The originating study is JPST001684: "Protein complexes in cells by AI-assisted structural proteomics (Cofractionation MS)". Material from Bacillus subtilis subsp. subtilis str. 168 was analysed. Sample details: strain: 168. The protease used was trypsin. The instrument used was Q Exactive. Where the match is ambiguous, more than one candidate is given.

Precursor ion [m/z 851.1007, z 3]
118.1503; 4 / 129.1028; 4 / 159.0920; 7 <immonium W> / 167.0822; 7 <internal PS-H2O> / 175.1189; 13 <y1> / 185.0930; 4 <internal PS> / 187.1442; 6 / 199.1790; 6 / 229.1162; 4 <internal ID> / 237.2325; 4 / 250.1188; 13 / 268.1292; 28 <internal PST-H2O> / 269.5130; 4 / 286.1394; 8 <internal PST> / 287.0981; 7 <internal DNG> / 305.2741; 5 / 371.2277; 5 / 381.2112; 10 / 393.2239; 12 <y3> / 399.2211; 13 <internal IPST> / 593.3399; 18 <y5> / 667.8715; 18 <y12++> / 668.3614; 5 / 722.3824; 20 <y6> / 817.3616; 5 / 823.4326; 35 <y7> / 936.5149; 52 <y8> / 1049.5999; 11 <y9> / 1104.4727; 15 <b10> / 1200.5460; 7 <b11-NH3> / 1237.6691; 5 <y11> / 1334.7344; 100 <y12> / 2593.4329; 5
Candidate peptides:
- WTSMQAIDNGIPSTIITESLFAR, highly likely, 90%
Molecular formula: C113H179N29O36S
Calculated mass: 2550.2788 Da
Backbone bonds with an ion: 10 of 22
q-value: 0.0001
Protein match: 6-phosphogluconate dehydrogenase, NAD(+)-dependent, decarboxylating (gntZ, P12013)
Organism: Bacillus subtilis
Neutral mass: 2550.280 Da
Order not shown by the fragments: W1-G10, S13-T14, S19-L20, F21-A22